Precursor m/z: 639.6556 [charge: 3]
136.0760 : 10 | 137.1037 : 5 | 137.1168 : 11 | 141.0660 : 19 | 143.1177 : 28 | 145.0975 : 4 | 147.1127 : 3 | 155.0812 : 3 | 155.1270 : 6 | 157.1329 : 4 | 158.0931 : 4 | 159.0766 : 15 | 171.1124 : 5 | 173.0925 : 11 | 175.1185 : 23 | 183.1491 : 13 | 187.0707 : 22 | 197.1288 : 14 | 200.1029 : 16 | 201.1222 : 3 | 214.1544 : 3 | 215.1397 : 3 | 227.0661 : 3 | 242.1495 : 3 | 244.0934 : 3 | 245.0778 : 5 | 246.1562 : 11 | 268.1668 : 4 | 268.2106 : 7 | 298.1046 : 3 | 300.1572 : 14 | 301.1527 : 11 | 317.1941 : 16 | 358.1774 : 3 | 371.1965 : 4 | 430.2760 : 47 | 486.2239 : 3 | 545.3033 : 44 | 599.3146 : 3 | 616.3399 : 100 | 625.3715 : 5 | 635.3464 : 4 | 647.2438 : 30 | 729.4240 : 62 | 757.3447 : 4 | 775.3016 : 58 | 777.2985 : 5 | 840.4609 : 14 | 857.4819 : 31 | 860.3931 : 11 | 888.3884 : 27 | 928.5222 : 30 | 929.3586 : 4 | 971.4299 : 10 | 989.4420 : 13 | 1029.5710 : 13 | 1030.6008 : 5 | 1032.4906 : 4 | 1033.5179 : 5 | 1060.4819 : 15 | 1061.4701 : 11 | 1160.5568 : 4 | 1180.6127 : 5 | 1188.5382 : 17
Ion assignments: {"int(TA-CO)": 145.0975, "int(TA-H2O)": 155.0812, "y1-NH3": 158.0931, "int(AD-CO)": 159.0766, "int(TA)": 173.0925, "y1": 175.1185, "int(AD)": 187.0707, "int(LT-H2O)": 197.1288, "int(AQ)": 200.1029, "int(QL-CO)": 214.1544, "int(LT)": 215.1397, "int(QL)": 242.1495, "int(DQ(deam))": 245.0778, "y2": 246.1562, "y6-NH3^2": 300.1572, "int(TAQ)": 301.1527, "y3": 317.1941, "y4": 430.2760, "b8-H2O^2": 486.2239, "y5": 545.3033, "y6-NH3": 599.3146, "y6": 616.3399, "y7": 729.4240, "b6": 775.3016, "y8-NH3": 840.4609, "y8": 857.4819, "a7": 860.3931, "b7": 888.3884, "y9": 928.5222, "b8-H2O": 971.4299, "b8": 989.4420, "y10": 1029.5710, "b9": 1060.4819, "b10": 1188.5382}
Sequence: C(cam)DRVDQ(deam)LTAQLADLAAR
ID confidence: secure, 99%
Modifications: carbamidomethylation on C1 and deamidation on Q6
Calculated monoisotopic mass: 1915.9422 Da
Precursor error: +1.5 ppm
From protein: Vinculin (VCL, P18206)
Organism: Homo sapiens
Precursor neutral mass: 1915.945 Da
Stretches of unproven order: C1-Q6

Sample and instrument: Taxon: Homo sapiens. Primary stromal cell lysates mixed with a heavy SILAC spike-in standard, digested, fractionated into about 6 fractions and analysed by LC-MS/MS on a Q Exactive Orbitrap. Recorded for this sample: method: SILAC spike-in standard, Q Exactive LC-MS/MS. Digestion protease: trypsin. Fragmentation technique: HCD.